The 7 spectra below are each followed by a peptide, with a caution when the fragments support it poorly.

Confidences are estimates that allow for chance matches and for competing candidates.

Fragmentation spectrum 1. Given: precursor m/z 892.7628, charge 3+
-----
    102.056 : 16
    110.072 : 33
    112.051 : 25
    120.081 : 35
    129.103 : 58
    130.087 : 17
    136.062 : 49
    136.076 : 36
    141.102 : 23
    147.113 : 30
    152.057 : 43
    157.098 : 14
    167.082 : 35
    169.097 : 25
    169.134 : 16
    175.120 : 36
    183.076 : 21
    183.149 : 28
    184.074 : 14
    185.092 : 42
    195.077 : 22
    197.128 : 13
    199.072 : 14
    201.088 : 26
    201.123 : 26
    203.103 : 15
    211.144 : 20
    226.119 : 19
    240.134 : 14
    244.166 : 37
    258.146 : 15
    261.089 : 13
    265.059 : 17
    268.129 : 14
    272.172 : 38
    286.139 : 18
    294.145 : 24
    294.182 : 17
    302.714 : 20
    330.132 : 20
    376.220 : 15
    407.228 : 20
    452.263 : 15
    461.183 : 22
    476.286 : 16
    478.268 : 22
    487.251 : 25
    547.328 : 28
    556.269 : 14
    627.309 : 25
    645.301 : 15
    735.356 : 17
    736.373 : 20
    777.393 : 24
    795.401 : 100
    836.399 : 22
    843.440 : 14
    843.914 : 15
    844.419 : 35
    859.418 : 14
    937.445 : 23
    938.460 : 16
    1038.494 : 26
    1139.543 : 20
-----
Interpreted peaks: 102.056 -> immonium E, 129.103 -> y1-H2O, 130.087 -> y1-NH3, 147.113 -> y1, 258.146 -> y2-NH3, 376.220 -> y3, 487.251 -> y4-H2O, 735.356 -> y6, 836.399 -> y7, 937.445 -> y8, 1038.494 -> y9, 1139.543 -> y10
Candidate peptides: {"M[Oxidation]EPS[Phospho]PVLAPITTTTTTTTTEETQK picked at isotope +2": "35%", "M[Oxidation]EPSPVLAPITTT[Phospho]TTTTTTEETQK picked at isotope +2": "15%", "M[Oxidation]EPSPVLAPITT[Phospho]TTTTTTTEETQK picked at isotope +2": "15%", "M[Oxidation]EPSPVLAPITTTT[Phospho]TTTTTEETQK picked at isotope +2": "10%"}
Localization is not certain.

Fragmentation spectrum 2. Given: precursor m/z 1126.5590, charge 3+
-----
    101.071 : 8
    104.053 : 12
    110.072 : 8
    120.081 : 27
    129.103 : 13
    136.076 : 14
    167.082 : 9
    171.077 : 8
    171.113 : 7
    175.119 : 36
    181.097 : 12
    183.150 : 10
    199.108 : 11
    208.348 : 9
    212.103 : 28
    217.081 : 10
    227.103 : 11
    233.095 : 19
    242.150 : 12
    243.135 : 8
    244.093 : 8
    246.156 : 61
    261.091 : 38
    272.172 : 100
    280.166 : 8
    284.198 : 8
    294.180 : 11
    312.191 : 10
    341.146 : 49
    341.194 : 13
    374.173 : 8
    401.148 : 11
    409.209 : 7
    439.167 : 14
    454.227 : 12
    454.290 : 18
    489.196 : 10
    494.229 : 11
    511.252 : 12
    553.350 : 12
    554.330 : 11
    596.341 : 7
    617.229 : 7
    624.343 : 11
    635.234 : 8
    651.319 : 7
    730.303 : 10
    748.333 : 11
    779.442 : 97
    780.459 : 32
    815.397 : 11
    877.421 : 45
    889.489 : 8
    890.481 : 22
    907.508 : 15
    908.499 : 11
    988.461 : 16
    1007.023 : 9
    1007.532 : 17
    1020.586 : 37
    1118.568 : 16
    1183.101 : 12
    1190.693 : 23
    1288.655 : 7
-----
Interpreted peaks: 101.071 -> immonium Q, 104.053 -> immonium M, 171.113 -> internal LG, 175.119 -> y1, 199.108 -> internal EP-CO, 212.103 -> internal PN, 217.081 -> internal DT, 227.103 -> internal EP, 233.095 -> a2, 242.150 -> internal IQ, 243.135 -> internal EI, 244.093 -> internal NE, 261.091 -> b2, 272.172 -> y2, 284.198 -> internal LGI, 341.146 -> internal EPN, 341.194 -> y3-H3PO4, 374.173 -> b3, 439.167 -> y3, 454.227 -> internal PNEL, 489.196 -> b4, 494.229 -> y8-H2O²⁺, 511.252 -> internal PNELG, 553.350 -> y5-H3PO4, 651.319 -> y5, 730.303 -> b7-H2O, 748.333 -> b7, 779.442 -> y7-H3PO4, 877.421 -> y7, 907.508 -> y8-H3PO4, 988.461 -> y8-NH3, 1020.586 -> y9-H3PO4, 1118.568 -> y9, 1190.693 -> y11-H3PO4, 1288.655 -> y11
Candidate peptides: {"MEIDTSAP[Oxidation]TILESTEPNELGIIQPEVIS[Phospho]PR picked at isotope +2": "45%", "MEIDTSAPTILESTEP[Oxidation]NELGIIQPEVIS[Phospho]PR picked at isotope +2": "40%"}
Localization is not certain.

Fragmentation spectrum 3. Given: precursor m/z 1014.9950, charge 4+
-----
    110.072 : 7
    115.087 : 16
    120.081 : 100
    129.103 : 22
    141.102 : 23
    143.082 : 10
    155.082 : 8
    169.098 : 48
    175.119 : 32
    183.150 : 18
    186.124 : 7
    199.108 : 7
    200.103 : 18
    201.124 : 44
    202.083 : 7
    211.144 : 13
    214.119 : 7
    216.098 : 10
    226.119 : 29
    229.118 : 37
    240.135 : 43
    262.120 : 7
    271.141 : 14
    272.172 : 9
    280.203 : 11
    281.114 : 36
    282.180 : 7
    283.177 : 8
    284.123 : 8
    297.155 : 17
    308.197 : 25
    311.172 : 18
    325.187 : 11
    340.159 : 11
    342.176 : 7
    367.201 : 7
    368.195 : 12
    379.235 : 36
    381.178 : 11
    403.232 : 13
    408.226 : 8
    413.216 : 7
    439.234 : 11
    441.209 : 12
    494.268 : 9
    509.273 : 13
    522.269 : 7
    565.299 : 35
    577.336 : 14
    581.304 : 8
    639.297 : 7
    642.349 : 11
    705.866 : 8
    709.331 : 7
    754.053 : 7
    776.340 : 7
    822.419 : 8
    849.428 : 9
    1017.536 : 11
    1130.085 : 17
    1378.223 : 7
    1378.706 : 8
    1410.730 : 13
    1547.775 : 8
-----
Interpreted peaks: 110.072 -> immonium H, 175.119 -> y1, 284.123 -> b3, 381.178 -> b4, 403.232 -> y3, 494.268 -> b5, 509.273 -> y8²⁺, 565.299 -> b6, 705.866 -> y13-H3PO4²⁺, 776.340 -> y6, 1017.536 -> y8, 1130.085 -> y21-H3PO4²⁺, 1378.706 -> y26-H3PO4²⁺, 1410.730 -> y13-H3PO4
Candidate peptides: {"ADPPIAPTPQNTPLN[Deamidated]TAPISSHAQQPGVAS[Phospho]IKEEDLDR": "35%", "ADPPIAPTPQN[Deamidated]TPLNTAPISSHAQQPGVAS[Phospho]IKEEDLDR": "25%", "ADPPIAPTPQNTPLNTAPISSHAQQPGVAS[Phospho]IKEEDLDR picked at isotope +1": "20%", "ADPPIAPTPQ[Deamidated]NTPLNTAPISSHAQQPGVAS[Phospho]IKEEDLDR": "5%"}
The extra dalton could be deamidation or an isotope peak.

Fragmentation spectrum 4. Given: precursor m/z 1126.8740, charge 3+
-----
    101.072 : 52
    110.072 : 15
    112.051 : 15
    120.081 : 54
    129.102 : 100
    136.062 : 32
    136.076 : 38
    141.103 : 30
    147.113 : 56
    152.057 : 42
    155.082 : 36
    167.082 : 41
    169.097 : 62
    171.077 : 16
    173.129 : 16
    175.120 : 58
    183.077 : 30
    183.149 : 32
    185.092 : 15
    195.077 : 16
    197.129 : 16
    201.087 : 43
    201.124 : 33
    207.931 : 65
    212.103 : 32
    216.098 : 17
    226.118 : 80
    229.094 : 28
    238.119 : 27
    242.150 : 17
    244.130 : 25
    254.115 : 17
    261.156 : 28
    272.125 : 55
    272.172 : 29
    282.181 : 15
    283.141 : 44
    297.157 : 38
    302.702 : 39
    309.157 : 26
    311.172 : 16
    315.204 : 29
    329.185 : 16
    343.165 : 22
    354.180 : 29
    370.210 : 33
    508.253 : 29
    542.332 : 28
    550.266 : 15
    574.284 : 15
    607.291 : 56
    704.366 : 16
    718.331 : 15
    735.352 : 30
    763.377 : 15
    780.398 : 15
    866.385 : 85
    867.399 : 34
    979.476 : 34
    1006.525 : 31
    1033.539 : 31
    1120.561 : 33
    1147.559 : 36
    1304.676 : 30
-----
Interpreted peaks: 101.072 -> a1, 129.102 -> y1-H2O, 147.113 -> y1, 212.103 -> internal GPG, 229.094 -> internal GNG, 238.119 -> y4-H2O²⁺, 242.150 -> b2, 282.181 -> internal PAI, 283.141 -> internal PGQ, 309.157 -> internal PGPG, 311.172 -> b3-H2O, 329.185 -> b3, 354.180 -> internal PGQA, 370.210 -> internal QQI, 508.253 -> internal PGPGQA, 550.266 -> y5, 574.284 -> y11²⁺, 607.291 -> y6, 735.352 -> y7, 780.398 -> b8-H2O, 866.385 -> y8, 979.476 -> y9, 1147.559 -> y11
Candidate peptides: {"QLSIGNGQQIPGPGQASQTSLS[Phospho]PAIMQGGSQMK picked at isotope +2": "45%", "QLS[Phospho]IGNGQQIPGPGQASQTSLSPAIMQGGSQMK picked at isotope +2": "20%", "QLSIGNGQQIPGPGQASQTS[Phospho]LSPAIMQGGSQMK picked at isotope +2": "15%", "QLSIGNGQQIPGPGQASQT[Phospho]SLSPAIMQGGSQMK picked at isotope +2": "5%"}
Localization is not certain.

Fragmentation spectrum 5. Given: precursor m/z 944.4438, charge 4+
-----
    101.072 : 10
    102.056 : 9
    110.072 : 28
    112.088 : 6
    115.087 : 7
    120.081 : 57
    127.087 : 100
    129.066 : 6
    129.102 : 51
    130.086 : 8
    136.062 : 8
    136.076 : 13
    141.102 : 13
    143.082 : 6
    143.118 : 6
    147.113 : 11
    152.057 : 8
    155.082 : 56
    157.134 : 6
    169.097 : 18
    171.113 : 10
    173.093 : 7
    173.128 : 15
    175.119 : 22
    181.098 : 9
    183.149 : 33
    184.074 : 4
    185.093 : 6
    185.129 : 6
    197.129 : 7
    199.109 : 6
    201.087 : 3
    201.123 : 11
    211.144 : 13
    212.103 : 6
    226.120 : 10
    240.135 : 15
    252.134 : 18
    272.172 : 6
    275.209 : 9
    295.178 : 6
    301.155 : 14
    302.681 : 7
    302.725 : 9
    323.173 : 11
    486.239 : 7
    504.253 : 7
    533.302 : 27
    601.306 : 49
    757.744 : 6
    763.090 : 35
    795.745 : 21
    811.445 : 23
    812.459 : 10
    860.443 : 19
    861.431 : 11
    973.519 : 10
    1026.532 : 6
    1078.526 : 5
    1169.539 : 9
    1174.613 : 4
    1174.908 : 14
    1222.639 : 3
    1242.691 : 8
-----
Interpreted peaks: 102.056 -> immonium E, 110.072 -> immonium H, 112.088 -> immonium R-NH3, 127.087 -> a2, 129.102 -> y1-H2O, 130.086 -> y1-NH3, 136.076 -> immonium Y, 147.113 -> y1, 155.082 -> b2, 252.134 -> b3, 275.209 -> y2, 295.178 -> a4, 323.173 -> b4, 486.239 -> b5, 533.302 -> y4, 860.443 -> y7, 973.519 -> y8, 1169.539 -> b12-H3PO4, 1242.691 -> y11
Candidate peptides: {"GPPAYANTGRDS[Phospho]LNGGDIHEEYHGLVLPTEEEKK picked at isotope +1": "45%", "GPPAYANT[Phospho]GRDSLNGGDIHEEYHGLVLPTEEEKK picked at isotope +1": "30%", "GPPAYANTGRDSLNGGDIHEEY[Phospho]HGLVLPTEEEKK picked at isotope +1": "10%"}
Localization is not certain.

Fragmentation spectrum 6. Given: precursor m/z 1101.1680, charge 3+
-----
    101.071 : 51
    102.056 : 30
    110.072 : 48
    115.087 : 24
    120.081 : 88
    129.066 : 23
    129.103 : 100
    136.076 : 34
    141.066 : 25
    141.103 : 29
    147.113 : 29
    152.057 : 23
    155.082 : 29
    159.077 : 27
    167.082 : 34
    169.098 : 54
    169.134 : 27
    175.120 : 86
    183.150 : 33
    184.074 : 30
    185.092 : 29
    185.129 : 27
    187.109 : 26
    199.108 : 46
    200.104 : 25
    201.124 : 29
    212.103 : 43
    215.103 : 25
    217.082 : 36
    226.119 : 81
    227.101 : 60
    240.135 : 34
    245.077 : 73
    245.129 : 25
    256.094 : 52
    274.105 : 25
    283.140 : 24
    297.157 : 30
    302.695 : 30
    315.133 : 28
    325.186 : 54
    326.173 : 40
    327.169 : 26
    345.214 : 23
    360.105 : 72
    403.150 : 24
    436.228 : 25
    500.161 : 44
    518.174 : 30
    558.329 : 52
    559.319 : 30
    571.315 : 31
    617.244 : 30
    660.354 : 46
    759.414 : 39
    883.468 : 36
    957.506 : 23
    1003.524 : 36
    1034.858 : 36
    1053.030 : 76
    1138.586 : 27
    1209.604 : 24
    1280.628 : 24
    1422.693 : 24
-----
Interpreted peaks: 101.071 -> immonium Q, 102.056 -> immonium E, 120.081 -> immonium F, 129.103 -> y1-H2O, 141.066 -> b2-H2O, 147.113 -> y1, 159.077 -> b2, 187.109 -> y3-NH3²⁺, 256.094 -> b3-H2O, 274.105 -> b3, 403.150 -> b4, 500.161 -> b5-H2O, 518.174 -> b5, 558.329 -> y5, 617.244 -> b6
Candidate peptides: {"GTDEDVEMVDAQPEVTFTT[Phospho]PSKPTSPAKDK picked at isotope +1": "25%", "GTDEDVEMVDAQPEVTFT[Phospho]TPSKPTSPAKDK picked at isotope +1": "10%", "GTDEDVEMVDAQPEVTFTTPSKPTS[Phospho]PAKDK picked at isotope +1": "10%", "GTDEDVEMVDAQPEVTFTTPS[Phospho]KPTSPAKDK picked at isotope +1": "5%"}
Localization is not certain.

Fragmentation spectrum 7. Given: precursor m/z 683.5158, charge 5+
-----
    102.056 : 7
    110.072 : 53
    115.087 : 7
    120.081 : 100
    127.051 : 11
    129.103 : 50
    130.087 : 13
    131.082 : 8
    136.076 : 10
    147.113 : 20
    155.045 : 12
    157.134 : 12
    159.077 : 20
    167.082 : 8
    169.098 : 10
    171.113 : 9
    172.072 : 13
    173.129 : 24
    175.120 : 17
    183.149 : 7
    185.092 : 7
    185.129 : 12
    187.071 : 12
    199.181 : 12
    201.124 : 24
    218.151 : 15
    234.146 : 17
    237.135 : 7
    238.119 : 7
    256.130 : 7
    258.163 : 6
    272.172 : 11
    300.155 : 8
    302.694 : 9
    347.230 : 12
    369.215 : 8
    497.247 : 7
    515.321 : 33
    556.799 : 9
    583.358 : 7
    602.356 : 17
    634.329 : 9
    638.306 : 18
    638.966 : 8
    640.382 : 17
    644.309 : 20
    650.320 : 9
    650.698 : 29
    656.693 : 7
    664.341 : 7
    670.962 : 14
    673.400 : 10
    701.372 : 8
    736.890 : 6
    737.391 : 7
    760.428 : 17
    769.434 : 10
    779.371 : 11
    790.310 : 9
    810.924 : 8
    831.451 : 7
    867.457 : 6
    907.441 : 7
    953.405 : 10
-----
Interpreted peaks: 110.072 -> immonium H, 120.081 -> immonium F, 129.103 -> y1-H2O, 130.087 -> y1-NH3, 131.082 -> internal SA-CO, 147.113 -> y1, 155.045 -> b2-NH3, 157.134 -> internal LA-CO, 159.077 -> internal SA, 167.082 -> internal PS-H2O, 169.098 -> internal PA, 172.072 -> b2, 185.092 -> internal PS, 185.129 -> internal LA, 187.071 -> internal AD, 201.124 -> y4-NH3²⁺, 234.146 -> y2, 238.119 -> internal PSA-H2O, 256.130 -> internal PSA, 258.163 -> y5²⁺, 300.155 -> internal LAD, 347.230 -> y3, 369.215 -> internal SPAL, 515.321 -> y5, 556.799 -> y12²⁺, 602.356 -> y6, 673.400 -> y7, 736.890 -> y16-H3PO4²⁺, 737.391 -> y16-H3PO4²⁺ iso1, 760.428 -> y8, 831.451 -> y9, 953.405 -> b10
Candidate peptides: {"GNDSVSHANAFSLLADAGDHPGS[Phospho]PPSASASPALSK picked at isotope +1": "50%", "GNDSVSHANAFS[Phospho]LLADAGDHPGSPPSASASPALSK picked at isotope +1": "30%"}
Localization is not certain.

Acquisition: The sample analysed here came from Neurospora crassa. Digestion was done with trypsin. Data were collected on Q Exactive.